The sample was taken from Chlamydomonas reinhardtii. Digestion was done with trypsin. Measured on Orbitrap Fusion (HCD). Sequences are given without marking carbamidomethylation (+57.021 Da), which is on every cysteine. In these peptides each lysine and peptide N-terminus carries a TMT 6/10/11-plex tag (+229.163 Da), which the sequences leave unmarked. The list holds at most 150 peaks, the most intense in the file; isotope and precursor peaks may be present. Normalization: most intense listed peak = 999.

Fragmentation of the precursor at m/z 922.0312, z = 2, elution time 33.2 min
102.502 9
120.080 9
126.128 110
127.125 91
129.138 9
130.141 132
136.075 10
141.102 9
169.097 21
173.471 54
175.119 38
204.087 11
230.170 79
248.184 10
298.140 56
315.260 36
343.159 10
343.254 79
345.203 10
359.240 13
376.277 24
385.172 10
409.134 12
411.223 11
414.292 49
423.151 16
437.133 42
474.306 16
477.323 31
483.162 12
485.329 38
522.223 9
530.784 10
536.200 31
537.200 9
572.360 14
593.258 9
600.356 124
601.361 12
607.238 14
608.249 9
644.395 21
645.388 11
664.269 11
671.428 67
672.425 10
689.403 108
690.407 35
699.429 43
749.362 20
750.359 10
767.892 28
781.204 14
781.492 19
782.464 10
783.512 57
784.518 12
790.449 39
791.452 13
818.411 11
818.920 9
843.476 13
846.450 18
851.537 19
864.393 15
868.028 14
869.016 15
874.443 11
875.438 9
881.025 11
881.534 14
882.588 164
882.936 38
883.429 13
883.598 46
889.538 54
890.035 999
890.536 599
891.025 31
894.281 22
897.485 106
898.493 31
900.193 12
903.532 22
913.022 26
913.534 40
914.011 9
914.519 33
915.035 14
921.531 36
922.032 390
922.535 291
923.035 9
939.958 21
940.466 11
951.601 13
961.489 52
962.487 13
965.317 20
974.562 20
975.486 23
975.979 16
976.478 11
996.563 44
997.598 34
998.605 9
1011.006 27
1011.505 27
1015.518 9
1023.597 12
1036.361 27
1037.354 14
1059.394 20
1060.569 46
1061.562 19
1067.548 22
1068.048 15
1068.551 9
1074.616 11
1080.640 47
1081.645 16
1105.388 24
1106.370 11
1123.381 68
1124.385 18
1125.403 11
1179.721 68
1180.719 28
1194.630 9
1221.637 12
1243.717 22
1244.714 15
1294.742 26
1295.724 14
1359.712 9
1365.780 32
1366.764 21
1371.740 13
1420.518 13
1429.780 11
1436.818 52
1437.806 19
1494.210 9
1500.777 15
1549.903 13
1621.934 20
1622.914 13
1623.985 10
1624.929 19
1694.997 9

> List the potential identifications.
LAADVM[+15.9949]DVPTLIIAR
Est. probability: 99%

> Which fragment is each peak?
890.035,precursor-CH4SO²⁺
890.536,precursor-CH4SO²⁺ isotope
922.032,precursor²⁺
922.535,precursor²⁺ isotope
882.588,y8
130.141,reporter ion
600.356,b4
126.128,reporter ion
897.485,b7-CH4SO
127.125,reporter ion
230.170,tag ion
343.254,b1
671.428,a5
783.512,y7
961.489,b7
1436.818,y14-CH4SO
414.292,b2
1080.640,y10-CH4SO
883.598,y8 isotope
1060.569,b8
996.563,b8-CH4SO
699.429,b5
913.534,precursor-NH3²⁺
175.119,y1
485.329,b3
315.260,a1
997.598,y9
1365.780,y13-CH4SO
898.493,b7-CH4SO isotope
913.022,precursor-H2O²⁺
1294.742,y12-CH4SO
1243.717,y11
846.450,b6
1081.645,y10-CH4SO isotope
1244.714,y11 isotope
572.360,a4
359.240,y3
1371.740,b11
962.487,b7 isotope
601.361,b4 isotope
784.518,y7 isotope
1429.780,y13
782.464,b6-CH4SO
129.138,reporter ion
923.035,precursor²⁺ 2nd isotope
998.605,y9 isotope

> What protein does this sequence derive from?
isocitrate lyase (CHLRE_06g282800v5, A8J244), residues 201 to 215.

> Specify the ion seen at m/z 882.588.
Ion y8 is the peak at m/z 882.588: the last 8 residues (VPTLIIAR), charge 1+.

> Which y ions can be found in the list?
y1, y3, y7, y8, y9, y11 and y13.

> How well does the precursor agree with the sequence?
The calculated value is m/z 922.0317, and the resulting error is -0.5 ppm.